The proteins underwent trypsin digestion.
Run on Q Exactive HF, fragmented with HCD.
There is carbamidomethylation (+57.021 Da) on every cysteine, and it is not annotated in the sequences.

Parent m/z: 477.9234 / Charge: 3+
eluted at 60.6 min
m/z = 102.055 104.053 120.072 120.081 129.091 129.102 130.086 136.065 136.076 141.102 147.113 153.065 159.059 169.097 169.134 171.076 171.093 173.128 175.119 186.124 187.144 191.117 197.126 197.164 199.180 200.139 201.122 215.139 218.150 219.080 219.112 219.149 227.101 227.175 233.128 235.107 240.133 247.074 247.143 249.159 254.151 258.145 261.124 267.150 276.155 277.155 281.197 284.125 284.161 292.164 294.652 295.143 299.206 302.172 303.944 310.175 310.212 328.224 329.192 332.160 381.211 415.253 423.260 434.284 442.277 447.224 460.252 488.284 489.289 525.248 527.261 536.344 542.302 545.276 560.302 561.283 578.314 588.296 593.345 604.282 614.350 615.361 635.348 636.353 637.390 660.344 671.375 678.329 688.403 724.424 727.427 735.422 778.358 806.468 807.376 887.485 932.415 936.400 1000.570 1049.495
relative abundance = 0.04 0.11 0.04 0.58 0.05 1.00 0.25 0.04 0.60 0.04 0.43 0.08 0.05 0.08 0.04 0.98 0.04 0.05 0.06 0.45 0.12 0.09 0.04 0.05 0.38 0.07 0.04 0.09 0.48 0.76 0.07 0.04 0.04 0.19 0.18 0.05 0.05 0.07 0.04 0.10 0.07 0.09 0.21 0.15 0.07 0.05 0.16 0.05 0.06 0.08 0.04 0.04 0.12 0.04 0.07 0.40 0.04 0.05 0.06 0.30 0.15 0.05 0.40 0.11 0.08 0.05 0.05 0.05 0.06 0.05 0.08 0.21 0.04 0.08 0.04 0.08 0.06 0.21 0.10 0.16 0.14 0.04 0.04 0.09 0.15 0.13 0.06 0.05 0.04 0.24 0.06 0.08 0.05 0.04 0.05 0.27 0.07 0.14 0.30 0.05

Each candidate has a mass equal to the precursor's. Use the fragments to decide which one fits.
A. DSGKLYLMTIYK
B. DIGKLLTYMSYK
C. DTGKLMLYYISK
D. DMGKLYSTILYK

D; DMGKLYSTILYK.

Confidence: 99%
Ion assignments: {"y1": 147.113, "y2": 310.175, "y3": 423.260, "y4": 536.344, "y5": 637.390, "y6": 724.424, "y7": 887.485, "y8": 1000.570, "y10^2": 593.345, "b2": 247.074, "b5": 545.276, "y1-18": 129.102, "y1-17": 130.086, "y2-18": 292.164, "b5-18": 527.261, "a2": 219.080, "STI-18 internal": 284.161, "GKL internal": 299.206, "STI internal": 302.172, "TIL-18 internal": 310.212, "TIL internal": 328.224, "STIL internal": 415.253, "imm M": 104.053, "imm Y": 136.076}